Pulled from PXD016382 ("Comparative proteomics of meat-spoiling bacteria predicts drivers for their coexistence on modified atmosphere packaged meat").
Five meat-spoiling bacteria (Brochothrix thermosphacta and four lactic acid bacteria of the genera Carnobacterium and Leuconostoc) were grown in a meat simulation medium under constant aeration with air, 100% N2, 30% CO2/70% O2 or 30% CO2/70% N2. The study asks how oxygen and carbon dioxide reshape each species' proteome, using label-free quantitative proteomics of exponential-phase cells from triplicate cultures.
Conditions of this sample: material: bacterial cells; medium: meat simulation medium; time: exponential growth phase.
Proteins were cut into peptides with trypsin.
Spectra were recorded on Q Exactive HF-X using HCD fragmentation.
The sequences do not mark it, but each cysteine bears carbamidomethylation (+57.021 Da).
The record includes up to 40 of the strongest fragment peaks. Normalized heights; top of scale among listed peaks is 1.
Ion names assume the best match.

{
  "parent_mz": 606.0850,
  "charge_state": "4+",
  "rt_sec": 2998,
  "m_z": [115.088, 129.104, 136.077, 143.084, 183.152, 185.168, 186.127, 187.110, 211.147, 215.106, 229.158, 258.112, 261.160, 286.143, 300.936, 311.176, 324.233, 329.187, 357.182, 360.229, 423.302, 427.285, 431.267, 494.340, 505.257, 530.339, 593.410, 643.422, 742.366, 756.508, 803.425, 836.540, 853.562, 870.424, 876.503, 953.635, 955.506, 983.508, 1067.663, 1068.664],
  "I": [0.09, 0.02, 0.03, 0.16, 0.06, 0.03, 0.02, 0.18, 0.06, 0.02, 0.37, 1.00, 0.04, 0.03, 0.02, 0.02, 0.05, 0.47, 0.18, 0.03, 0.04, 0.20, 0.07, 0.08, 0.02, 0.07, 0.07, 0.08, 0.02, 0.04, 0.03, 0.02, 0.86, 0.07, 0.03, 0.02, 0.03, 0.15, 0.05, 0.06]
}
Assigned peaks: y6-H2O++ 329.19; b6-H2O 505.26; y17++ 876.50
Match: GHVGATM(+15.99)PGSVLQVLVSPGDKVEK, 60%